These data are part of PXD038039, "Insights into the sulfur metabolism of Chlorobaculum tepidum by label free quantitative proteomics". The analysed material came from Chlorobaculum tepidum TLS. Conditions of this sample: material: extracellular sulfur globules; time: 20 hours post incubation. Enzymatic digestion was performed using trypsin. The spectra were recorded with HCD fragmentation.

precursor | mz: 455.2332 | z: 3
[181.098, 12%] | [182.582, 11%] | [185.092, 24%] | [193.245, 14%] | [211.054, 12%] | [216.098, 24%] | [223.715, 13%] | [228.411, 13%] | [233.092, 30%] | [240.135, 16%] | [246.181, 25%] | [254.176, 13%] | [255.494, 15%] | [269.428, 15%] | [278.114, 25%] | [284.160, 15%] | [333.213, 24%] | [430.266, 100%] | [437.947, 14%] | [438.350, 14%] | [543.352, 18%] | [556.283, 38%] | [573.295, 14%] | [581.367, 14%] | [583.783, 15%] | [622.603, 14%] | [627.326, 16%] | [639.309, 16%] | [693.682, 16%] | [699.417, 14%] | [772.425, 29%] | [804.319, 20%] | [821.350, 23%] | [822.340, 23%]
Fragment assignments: 246.181: y2; 333.213: y3; 430.266: y4; 543.352: y5; 772.425: y7; 278.114: b2; 821.350: b7; 804.319: b7-NH3; 284.160: int. PSV
Candidate peptides:
1. YNEGKNDIPSVK, probability 0.99
Modified residues: none; Elemental formula: C59H94N16O21; Matched intensity: 40%; Cleavages seen: 6 of 11; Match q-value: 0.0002; Protein's organism: Chlorobaculum tepidum; Observed mass: 1362.678 Da